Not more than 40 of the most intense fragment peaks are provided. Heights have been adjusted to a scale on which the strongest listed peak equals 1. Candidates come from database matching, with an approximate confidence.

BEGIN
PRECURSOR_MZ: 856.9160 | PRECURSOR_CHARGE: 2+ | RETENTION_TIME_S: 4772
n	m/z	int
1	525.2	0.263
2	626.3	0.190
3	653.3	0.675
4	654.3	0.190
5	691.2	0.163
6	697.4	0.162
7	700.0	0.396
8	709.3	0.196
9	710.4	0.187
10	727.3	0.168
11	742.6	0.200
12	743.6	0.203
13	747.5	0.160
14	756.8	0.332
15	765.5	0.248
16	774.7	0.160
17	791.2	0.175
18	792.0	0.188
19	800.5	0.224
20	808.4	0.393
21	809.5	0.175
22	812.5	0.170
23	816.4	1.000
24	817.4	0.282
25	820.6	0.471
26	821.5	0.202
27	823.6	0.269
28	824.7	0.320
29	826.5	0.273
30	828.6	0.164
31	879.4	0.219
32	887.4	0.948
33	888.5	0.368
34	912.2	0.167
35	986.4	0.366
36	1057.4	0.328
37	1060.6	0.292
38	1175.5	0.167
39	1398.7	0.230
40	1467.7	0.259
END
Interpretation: SINPDEAVAYGAAVQAH
Confidence in the match: 0.99
Alternatives: -
Calculated monoisotopic mass: 1711.8166 Da | Mass error: +0.5 ppm | Explained intensity: 61% | Backbone bonds with an ion: 8 of 16 | Termini: one end was not made by the enzyme
Assigned peaks:
816.4 → y8
887.4 → y9
653.3 → y7
700.0 → y14++
808.4 → b8-H2O
888.5 → y9 13C
986.4 → y10
756.8 → y15++
1057.4 → y11
1060.6 → b10
817.4 → y8 13C
826.5 → b8
525.2 → y5
1398.7 → y14
879.4 → b9-H2O
709.3 → b7-H2O
654.3 → y7 13C
809.5 → b8-H2O 13C
727.3 → b7

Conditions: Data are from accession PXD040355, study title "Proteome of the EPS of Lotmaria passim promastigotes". Conditions of this sample: organism: Lotmaria passim; material: extracellular polymeric substances with extracellular vesicles from promastigotes; time: late-log phase; extract: 100,000 x g ultracentrifugation pellet, in-gel trypsin digest. Proteolysis: trypsin. The measurements used LTQ Orbitrap Velos as the mass spectrometer and CID for fragmentation. The fragment scans are low resolution (about ±0.5 m/z).